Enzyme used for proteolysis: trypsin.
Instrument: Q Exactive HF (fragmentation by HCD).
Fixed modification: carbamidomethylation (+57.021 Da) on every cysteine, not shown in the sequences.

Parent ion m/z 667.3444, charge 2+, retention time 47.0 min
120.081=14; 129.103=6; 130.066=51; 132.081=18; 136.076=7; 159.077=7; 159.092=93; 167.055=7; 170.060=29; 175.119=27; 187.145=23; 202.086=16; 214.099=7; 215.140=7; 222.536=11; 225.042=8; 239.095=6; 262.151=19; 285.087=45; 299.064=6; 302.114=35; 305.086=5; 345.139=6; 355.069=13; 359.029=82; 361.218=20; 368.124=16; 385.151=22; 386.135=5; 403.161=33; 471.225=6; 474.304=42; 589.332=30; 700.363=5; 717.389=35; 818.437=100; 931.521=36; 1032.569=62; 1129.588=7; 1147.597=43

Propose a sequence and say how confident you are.
WDTLTQDLVSR (confidence 0.99)

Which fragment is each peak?
159.092 (imm. W) | 175.119 (y_1) | 187.145 (int(TL-CO)) | 215.140 (int(TL)) | 262.151 (y_2) | 302.114 (b_2) | 345.139 (int(TQD)) | 361.218 (y_3) | 385.151 (b_3-H2O) | 403.161 (b_3) | 474.304 (y_4) | 589.332 (y_5) | 700.363 (y_6-NH3) | 717.389 (y_6) | 818.437 (y_7) | 931.521 (y_8) | 1032.569 (y_9) | 1129.588 (y_10-H2O) | 1147.597 (y_10)

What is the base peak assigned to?
At m/z 818.437 the ion is y_7, which denotes the last 7 residues (TQDLVSR), charge 1+.

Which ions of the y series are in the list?
y1, y2, y3, y4, y5, y6, y7, y8, y9 and y10.

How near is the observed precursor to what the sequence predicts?
The error is +5.1 ppm, given a calculated m/z of 667.3410.